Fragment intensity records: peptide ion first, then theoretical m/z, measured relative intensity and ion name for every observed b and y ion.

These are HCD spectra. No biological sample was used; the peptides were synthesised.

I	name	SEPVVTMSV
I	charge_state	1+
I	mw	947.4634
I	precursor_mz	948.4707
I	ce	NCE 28
# Product m/z	RelativeIntensity	ion
205.12	15.1	y2
217.08	14.6	b2
314.13	37.4	b3
336.16	20.9	y3
413.20	100.0	b4
437.21	20.3	y4
512.27	81.9	b5
536.27	28.1	y5
613.32	61.1	b6
732.40	93.8	y7
744.36	24.9	b7
831.39	19.6	b8
$$$$

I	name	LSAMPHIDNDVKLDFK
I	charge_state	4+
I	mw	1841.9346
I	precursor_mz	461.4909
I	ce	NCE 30
# Product m/z	RelativeIntensity	ion
147.11	24.2	y1
201.12	18.1	b2
294.18	100.0	y2
325.70	2.3	y5^2
375.23	25.3	y6^2
409.21	9.5	y3
448.57	13.7	y11^3
480.92	30.9	y12^3
489.77	7.3	y8^2
522.29	27.6	y4
524.60	6.2	y13^3
547.28	6.1	y9^2
548.28	5.3	y14^3
577.29	9.2	y15^3
603.82	11.2	y10^2
637.31	2.2	b6
650.39	18.5	y5
661.33	2.2	b12^2
672.35	32.2	y11^2
720.88	63.5	y12^2
749.46	4.2	y6
786.40	7.6	y13^2
978.53	2.1	y8
1093.55	8.8	y9
1206.64	9.5	y10
$$$$

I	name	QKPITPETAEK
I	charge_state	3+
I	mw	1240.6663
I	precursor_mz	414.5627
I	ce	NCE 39
# Product m/z	RelativeIntensity	ion
147.11	71.1	y1
257.16	1.9	b2
276.16	56.5	y2
337.67	34.8	y6^2
347.19	55.5	y3
354.21	18.9	b3
448.24	100.0	y4
448.25	100.0	b8^2
577.28	46.4	y5
674.34	79.9	y6
775.38	7.6	y7
$$$$